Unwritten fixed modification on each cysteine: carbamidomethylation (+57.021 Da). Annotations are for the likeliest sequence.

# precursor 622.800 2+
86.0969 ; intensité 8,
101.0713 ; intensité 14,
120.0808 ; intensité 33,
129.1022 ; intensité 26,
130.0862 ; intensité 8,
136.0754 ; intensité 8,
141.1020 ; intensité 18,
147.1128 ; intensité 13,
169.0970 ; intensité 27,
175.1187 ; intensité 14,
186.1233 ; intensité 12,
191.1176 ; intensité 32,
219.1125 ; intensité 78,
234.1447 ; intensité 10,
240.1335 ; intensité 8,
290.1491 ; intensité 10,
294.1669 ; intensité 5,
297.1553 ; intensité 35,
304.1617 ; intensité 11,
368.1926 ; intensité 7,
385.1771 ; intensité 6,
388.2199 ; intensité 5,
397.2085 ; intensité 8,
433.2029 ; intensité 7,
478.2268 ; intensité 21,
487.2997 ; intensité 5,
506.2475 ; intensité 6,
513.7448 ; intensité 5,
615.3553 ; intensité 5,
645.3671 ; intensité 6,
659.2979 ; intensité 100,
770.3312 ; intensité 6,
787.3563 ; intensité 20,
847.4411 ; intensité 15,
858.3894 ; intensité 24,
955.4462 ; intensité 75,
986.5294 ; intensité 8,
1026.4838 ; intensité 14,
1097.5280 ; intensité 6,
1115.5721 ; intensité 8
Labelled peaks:
ion	m/z
y1	175.1187
y2	304.1617
y3	433.2029
y5	659.2979
y6	787.3563
y7	858.3894
y8	955.4462
y8²⁺	478.2268
y9	1026.4838
y9²⁺	513.7448
y10	1097.5280
b2	219.1125
b3	290.1491
y6-NH3	770.3312
y6-H2O²⁺	385.1771
a2	191.1176
int. AP-CO	141.1020
int. AP	169.0970
int. AAP	240.1335
int. PAQ	297.1553
int. APAQ	368.1926
immonium Q	101.0713
immonium F	120.0808
Ranking:
1. FAAPAQPEEER, 0.99
Mods: none | Molecular formula: C54H81N15O19 | Theoretical neutral mass: 1243.5833 Da | Cleavages seen: 9 of 10 | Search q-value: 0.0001

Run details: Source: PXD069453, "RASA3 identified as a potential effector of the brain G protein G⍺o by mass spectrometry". The sample is from Mus musculus. The sample: material: whole brain lysate immunoprecipitate; treatment: anti-Gαo IP, GTPγS; dose: 100 µM nucleotide; extract: gel plug in-gel tryptic digest. Protease: trypsin. Acquired on Q Exactive Plus with HCD.